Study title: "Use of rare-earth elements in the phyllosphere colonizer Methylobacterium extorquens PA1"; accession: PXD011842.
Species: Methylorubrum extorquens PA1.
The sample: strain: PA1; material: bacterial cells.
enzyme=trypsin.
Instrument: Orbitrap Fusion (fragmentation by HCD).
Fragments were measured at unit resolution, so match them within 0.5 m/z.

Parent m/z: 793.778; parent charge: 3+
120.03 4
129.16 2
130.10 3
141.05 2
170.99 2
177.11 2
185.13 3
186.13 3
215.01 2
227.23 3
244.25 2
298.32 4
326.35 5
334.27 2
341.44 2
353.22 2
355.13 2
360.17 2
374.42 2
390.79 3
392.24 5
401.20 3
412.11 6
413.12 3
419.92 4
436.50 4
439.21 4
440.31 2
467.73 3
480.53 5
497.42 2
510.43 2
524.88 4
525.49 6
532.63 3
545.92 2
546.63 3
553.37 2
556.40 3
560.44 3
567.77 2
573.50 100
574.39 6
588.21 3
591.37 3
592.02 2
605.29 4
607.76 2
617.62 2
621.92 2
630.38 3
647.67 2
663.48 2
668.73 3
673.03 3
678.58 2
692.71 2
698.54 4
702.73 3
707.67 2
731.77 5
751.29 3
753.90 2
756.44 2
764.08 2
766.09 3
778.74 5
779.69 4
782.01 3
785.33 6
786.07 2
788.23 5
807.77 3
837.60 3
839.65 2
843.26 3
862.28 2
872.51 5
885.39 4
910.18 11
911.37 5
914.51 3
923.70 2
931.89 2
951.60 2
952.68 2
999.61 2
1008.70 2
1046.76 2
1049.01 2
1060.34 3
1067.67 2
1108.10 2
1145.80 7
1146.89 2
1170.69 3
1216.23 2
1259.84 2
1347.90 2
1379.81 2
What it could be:
1) VAQLLATVPDLLPPEYAAELQK (85%)
Mods: none; Calculated monoisotopic mass: 2378.3097 Da; Matched intensity: 29%; Backbone bonds with an ion: 5 of 21; Observed mass: 2378.312 Da; Order not shown by the fragments: V1-A2, Q3-L5, A6-L12, E15-A17, A18-K22
Labelled peaks: 170.99 (b2) | 525.49 (b5) | 573.50 (y10++) | 588.21 (y5) | 951.60 (y8)